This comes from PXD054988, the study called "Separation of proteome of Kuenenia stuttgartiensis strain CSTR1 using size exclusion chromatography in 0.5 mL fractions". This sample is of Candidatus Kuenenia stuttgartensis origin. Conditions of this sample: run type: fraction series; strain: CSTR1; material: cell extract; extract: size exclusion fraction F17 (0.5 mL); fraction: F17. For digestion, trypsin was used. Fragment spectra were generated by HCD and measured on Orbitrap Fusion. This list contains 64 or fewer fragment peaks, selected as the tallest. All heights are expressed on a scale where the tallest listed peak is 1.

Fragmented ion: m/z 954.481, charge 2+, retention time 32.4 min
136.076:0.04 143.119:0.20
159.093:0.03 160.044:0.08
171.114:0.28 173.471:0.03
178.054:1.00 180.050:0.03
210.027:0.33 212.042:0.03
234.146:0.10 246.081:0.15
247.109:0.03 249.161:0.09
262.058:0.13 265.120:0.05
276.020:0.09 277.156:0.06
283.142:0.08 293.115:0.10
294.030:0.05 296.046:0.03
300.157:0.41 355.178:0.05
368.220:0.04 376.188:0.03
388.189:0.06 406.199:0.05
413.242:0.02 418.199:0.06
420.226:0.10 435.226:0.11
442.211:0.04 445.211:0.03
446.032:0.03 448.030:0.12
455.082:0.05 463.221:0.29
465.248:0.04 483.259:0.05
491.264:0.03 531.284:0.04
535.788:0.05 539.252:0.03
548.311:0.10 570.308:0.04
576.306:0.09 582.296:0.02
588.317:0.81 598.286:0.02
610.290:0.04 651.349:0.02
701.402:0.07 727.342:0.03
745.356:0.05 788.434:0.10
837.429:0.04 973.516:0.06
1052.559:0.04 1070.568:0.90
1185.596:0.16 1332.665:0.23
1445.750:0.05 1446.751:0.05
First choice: GIEYIFDPGQSLPAWSK 99%
Mods: none
Elemental formula: C90H130N20O26
Matched intensity: 66%
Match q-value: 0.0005
Organism: Kuenenia stuttgartiensis
Neutral mass: 1906.947 Da
Assignments:
136.076:0.04[imm Y] 143.119:0.20[a2]
159.093:0.03[imm W] 160.044:0.08[?]
171.114:0.28[b2] 173.471:0.03[?]
178.054:1.00[?] 180.050:0.03[?]
210.027:0.33[?] 212.042:0.03[?]
234.146:0.10[y2] 246.081:0.15[?]
247.109:0.03[?] 249.161:0.09[int YI-CO]
262.058:0.13[?] 265.120:0.05[int EY-CO]
276.020:0.09[?] 277.156:0.06[int YI]
283.142:0.08[int PGQ] 293.115:0.10[int EY]
294.030:0.05[?] 296.046:0.03[?]
300.157:0.41[b3] 355.178:0.05[int PAW]
368.220:0.04[?] 376.188:0.03[int IFD]
388.189:0.06[int IEY-H2O] 406.199:0.05[int IEY]
413.242:0.02[?] 418.199:0.06[?]
420.226:0.10[y3] 435.226:0.11[a4]
442.211:0.04[int PAWS] 445.211:0.03[b4-H2O]
446.032:0.03[?] 448.030:0.12[?]
455.082:0.05[?] 463.221:0.29[b4]
465.248:0.04[?] 483.259:0.05[int PGQSL]
491.264:0.03[y4] 531.284:0.04[?]
535.788:0.05[y10^2] 539.252:0.03[int YIFD]
548.311:0.10[a5] 570.308:0.04[y5-H2O]
576.306:0.09[b5] 582.296:0.02[?]
588.317:0.81[y5] 598.286:0.02[?]
610.290:0.04[?] 651.349:0.02[?]
701.402:0.07[y6] 727.342:0.03[?]
745.356:0.05[?] 788.434:0.10[y7]
837.429:0.04[?] 973.516:0.06[y9]
1052.559:0.04[y10-H2O] 1070.568:0.90[y10]
1185.596:0.16[y11] 1332.665:0.23[y12]
1445.750:0.05[y13] 1446.751:0.05[y13+i]